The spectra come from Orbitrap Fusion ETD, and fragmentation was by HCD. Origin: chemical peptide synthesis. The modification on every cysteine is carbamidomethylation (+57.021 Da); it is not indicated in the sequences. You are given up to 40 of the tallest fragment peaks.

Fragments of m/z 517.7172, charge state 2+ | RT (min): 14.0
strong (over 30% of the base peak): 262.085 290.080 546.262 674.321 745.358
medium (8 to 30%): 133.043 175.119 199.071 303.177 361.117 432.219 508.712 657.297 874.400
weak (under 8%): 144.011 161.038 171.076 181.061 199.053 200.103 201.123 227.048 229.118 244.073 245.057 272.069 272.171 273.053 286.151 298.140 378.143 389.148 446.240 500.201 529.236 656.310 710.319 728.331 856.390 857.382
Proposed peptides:
#1 CEAQNEQR, 99%
Modified residues: only the fixed ones | Chemical formula: C38H63N15O17S | Precursor error: -4.7 ppm | Bonds covered: 7 of 7 | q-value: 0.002 | Measured neutral mass: 1033.420 Da | Peptide ends: one end was not made by the enzyme
Assignments:
175.12 → y(1)
303.18 → y(2)
432.22 → y(3)
546.26 → y(4)
674.32 → y(5)
745.36 → y(6)
874.40 → y(7)
290.08 → b(2)
361.12 → b(3)
286.15 → y(2)-NH3
529.24 → y(4)-NH3
656.31 → y(5)-H2O
657.30 → y(5)-NH3
728.33 → y(6)-NH3
856.39 → y(7)-H2O
857.38 → y(7)-NH3
272.07 → b(2)-H2O
133.04 → a(1)
262.09 → a(2)
508.71 → precursor-H2O++
200.10 → AQ internal
500.20 → QNEQ internal